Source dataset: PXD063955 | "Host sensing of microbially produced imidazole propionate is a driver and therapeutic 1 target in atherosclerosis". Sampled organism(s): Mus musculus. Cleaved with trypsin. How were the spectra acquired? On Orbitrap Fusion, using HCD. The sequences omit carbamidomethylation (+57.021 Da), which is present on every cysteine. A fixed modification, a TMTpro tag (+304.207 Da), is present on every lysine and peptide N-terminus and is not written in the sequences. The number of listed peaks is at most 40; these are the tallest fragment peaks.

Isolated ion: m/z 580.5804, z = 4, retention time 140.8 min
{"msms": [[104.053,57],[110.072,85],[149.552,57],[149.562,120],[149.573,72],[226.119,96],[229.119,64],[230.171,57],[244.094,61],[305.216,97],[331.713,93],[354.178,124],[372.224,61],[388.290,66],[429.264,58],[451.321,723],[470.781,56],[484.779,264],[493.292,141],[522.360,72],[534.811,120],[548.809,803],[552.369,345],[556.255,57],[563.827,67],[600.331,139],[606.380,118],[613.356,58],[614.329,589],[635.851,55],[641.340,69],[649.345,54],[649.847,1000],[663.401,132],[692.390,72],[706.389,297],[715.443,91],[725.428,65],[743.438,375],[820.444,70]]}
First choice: TLSHPQQMALLDQTK
Certainty: almost certain
Chemical formula: C89[13C]14H173N23[15N]4O30S; Theoretical neutral mass: 2318.2913 Da; Precursor mass error: +0.5 ppm; Protein match: Talin-1 (Tln1, P26039); Stretches of unproven order: T1-S3, P5-Q6, L11-D12
Fragment assignments: y1 at 451.321, y2 at 552.369, b3 at 606.380, b4 at 743.438, b4^2+ at 372.224, b6^2+ at 484.779, b7^2+ at 548.809, b8^2+ at 614.329, b9^2+ at 649.847, b10^2+ at 706.389, b12^2+ at 820.444, y3-17 at 663.401, y3-18^2+ at 331.713, b4-18 at 725.428, b9-17^2+ at 641.340, a4 at 715.443, internal PQ at 226.119, internal LD at 229.119, internal DQ at 244.094, internal PQQ at 354.178, internal PQQMA at 556.255, immonium M at 104.053, immonium H at 110.072, intact tag at 305.216